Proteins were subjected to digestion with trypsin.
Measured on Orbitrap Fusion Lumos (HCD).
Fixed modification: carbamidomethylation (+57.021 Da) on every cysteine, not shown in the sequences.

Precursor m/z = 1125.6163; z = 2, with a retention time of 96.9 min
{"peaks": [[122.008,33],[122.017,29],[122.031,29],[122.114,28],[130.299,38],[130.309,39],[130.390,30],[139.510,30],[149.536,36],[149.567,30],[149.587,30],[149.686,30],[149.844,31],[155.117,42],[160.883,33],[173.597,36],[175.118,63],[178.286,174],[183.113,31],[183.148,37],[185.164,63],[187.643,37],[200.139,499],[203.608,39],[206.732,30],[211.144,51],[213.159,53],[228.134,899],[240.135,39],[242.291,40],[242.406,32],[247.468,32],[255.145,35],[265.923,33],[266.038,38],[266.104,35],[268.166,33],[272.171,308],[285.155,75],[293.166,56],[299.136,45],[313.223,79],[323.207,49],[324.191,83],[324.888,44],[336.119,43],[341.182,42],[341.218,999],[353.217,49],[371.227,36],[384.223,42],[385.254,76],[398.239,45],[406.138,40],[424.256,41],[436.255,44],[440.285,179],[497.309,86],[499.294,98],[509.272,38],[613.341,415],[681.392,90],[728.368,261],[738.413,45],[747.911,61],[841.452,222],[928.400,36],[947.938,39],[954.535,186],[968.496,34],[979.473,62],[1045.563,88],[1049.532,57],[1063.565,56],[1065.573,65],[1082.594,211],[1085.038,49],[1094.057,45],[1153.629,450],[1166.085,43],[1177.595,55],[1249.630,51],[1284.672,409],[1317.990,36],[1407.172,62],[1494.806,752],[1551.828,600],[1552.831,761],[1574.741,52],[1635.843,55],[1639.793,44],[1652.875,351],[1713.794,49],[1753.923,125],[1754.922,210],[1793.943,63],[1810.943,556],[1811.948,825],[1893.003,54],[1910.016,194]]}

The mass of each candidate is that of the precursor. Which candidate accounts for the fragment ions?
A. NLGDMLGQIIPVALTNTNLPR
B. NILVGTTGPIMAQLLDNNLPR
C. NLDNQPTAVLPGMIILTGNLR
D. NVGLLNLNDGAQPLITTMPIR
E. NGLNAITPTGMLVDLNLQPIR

B, sequence NILVGTTGPIMAQLLDNNLPR. The counts of b and y ions that match are 6 for A, 22 for B, 3 for C, 5 for D and 3 for E.

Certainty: almost certain
Marked peaks: 175.118 is y1+; 272.171 is y2+; 385.254 is y3+; 499.294 is y4+; 613.341 is y5+; 728.368 is y6+; 841.452 is y7+; 954.535 is y8+; 1082.594 is y9+; 1153.629 is y10+; 1284.672 is y11+; 1494.806 is y13+; 747.911 is y13++; 1551.828 is y14+; 1652.875 is y15+; 1753.923 is y16+; 1810.943 is y17+; 1910.016 is y18+; 228.134 is b2+; 341.218 is b3+; 440.285 is b4+; 497.309 is b5+; 255.145 is y2-NH3+; 1065.573 is y9-NH3+; 1635.843 is y15-NH3+; 323.207 is b3-H2O+; 324.191 is b3-NH3+; 681.392 is b7-H2O+; 738.413 is b8-H2O+; 200.139 is a2+; 313.223 is a3+; 183.148 is PI-CO internal; 185.164 is LV-CO internal; 211.144 is PI internal; 213.159 is LV internal; 268.166 is GPI internal; 371.227 is LVGT internal; 1552.831 is y14+ M+1; 1754.922 is y16+ M+1; 1811.948 is y17+ M+1